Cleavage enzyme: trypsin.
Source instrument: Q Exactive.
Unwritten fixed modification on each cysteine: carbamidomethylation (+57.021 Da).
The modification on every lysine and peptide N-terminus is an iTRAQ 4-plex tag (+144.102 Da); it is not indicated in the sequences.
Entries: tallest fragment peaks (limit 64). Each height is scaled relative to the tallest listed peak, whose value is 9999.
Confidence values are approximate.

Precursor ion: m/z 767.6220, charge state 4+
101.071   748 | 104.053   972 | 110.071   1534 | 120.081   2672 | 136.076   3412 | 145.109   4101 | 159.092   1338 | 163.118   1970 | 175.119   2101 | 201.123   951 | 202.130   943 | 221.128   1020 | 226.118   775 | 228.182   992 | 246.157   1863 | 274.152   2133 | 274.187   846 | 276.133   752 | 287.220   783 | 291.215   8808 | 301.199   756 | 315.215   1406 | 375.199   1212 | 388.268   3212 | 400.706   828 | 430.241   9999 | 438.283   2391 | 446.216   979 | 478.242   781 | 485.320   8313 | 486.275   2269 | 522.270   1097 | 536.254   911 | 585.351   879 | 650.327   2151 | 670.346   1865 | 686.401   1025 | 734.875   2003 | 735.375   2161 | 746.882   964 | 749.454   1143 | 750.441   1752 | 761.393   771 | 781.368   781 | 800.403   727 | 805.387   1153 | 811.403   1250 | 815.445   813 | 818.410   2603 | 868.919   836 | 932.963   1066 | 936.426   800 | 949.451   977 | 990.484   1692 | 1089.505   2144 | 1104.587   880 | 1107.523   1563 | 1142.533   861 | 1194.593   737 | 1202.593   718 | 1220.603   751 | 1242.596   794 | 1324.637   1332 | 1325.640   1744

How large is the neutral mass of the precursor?
By the relation M = (m/z − 1.00728) × 4, M is 3066.459 Da.

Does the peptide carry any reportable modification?
No modifications to list.

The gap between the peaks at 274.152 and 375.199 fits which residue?
The step is 101.047; threonine (T) has residue mass 101.048 and matches it.

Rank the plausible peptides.
- ETFQMYDKDESGYVDRETFFK (99%)

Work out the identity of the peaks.
imm Q (101.071) | imm M (104.053) | imm F (120.081) | imm Y (136.076) | tag ion (145.109) | a_1 (246.157) | b_1 (274.152) | y_1-NH3 (274.187) | y_1 (291.215) | b_2 (375.199) | y_2 (438.283) | y_6(2+) (486.275) | b_3 (522.270) | y_3 (585.351) | b_4 (650.327) | y_14(3+) (670.346) | y_4 (686.401) | y_11(2+) (746.882) | b_5 (781.368) | y_12(2+) (811.403) | y_5 (815.445) | y_13(2+) (868.919)

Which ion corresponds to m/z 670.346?
Assignment for m/z 670.346: y_14(3+), i.e. the last 14 residues (KDESGYVDRETFFK), charge 3+.

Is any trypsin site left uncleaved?
Cleavage was missed after K8 and R16, for a total of 2.

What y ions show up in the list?
y1, y2, y3, y4, y5, y6, y11, y12, y13 and y14.